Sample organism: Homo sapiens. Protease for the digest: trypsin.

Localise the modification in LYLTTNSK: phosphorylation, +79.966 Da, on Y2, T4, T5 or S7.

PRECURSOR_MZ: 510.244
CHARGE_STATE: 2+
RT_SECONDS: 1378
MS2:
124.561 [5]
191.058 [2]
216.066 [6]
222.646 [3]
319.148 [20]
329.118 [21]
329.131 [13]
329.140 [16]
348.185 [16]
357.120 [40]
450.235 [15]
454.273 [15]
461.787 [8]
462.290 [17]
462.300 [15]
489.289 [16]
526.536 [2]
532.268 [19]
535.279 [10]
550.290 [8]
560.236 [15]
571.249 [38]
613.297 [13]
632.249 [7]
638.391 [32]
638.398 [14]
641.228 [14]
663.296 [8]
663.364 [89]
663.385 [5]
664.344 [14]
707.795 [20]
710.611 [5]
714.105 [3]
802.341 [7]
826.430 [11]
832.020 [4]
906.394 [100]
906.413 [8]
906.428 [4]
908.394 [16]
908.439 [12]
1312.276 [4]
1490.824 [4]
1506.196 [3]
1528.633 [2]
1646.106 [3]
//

There is a fit between b2 at 357.120 and y6 at 663.364 and Y2, and none between b2 at 357.120 and y6 at 663.364 and T4. b2 at 357.120, b4 at 571.249 and y6 at 663.364 can be matched with the modification on Y2, but not with it on T5. A modification at Y2 accounts for b2 at 357.120, b4 at 571.249 and y6 at 663.364, whereas one at S7 does not. Site = Y2; peptide = LY[+79.9663]LTTNSK.

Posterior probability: 0.99
Ion assignments: 348.185 is y3; 357.120 is b2; 532.268 is y5-18; 571.249 is b4; 663.364 is y6; 906.394 is y7